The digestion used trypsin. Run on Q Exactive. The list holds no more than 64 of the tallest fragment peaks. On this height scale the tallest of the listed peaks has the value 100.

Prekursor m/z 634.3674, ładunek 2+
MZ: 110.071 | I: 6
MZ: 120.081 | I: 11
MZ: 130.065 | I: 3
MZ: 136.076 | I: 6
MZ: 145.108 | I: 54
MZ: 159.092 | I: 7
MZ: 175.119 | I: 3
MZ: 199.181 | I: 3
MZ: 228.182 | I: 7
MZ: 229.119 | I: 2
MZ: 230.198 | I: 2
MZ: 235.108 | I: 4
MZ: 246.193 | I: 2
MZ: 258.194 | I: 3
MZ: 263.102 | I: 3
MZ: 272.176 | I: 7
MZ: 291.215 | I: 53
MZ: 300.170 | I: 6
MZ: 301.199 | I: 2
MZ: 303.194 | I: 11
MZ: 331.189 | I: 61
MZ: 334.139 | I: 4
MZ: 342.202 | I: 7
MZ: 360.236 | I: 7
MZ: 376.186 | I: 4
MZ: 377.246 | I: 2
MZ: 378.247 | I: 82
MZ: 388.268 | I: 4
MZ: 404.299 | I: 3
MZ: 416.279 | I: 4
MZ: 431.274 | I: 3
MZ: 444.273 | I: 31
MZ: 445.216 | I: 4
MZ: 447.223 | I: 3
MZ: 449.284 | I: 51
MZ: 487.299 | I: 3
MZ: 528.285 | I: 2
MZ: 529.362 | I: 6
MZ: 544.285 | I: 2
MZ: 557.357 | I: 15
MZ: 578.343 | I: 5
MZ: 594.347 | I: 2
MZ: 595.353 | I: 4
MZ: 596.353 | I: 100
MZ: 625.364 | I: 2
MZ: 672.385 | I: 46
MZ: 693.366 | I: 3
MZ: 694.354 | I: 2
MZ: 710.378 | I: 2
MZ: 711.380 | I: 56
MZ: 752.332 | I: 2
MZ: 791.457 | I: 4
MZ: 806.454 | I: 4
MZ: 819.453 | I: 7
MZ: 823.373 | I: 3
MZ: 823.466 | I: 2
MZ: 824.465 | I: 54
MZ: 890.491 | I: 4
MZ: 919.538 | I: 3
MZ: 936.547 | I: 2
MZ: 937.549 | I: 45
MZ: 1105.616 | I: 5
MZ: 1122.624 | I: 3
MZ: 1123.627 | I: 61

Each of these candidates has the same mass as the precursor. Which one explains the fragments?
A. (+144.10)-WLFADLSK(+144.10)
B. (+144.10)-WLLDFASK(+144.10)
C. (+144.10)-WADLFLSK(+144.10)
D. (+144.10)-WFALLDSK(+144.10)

(+144.10)-WLLDFASK(+144.10), option B. How many b and y ions does each candidate match? 7 for A, 13 for B, 5 for C and 5 for D.

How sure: near certain
What each peak is: 291.215 = y1; 378.247 = y2; 449.284 = y3; 596.353 = y4; 711.380 = y5; 824.465 = y6; 937.549 = y7; 331.189 = b1; 444.273 = b2; 557.357 = b3; 672.385 = b4; 819.453 = b5; 890.491 = b6; 360.236 = y2-H2O; 431.274 = y3-H2O; 578.343 = y4-H2O; 693.366 = y5-H2O; 694.354 = y5-NH3; 806.454 = y6-H2O; 919.538 = y7-H2O; 303.194 = a1; 416.279 = a2; 529.362 = a3; 791.457 = a5; 625.364 = prec-H2O^2; 229.119 = int(LD); 235.108 = int(DF-CO); 263.102 = int(DF); 334.139 = int(DFA); 342.202 = int(LLD); 376.186 = int(LDF); 447.223 = int(LDFA); 120.081 = imm(F); 159.092 = imm(W); 145.108 = whole tag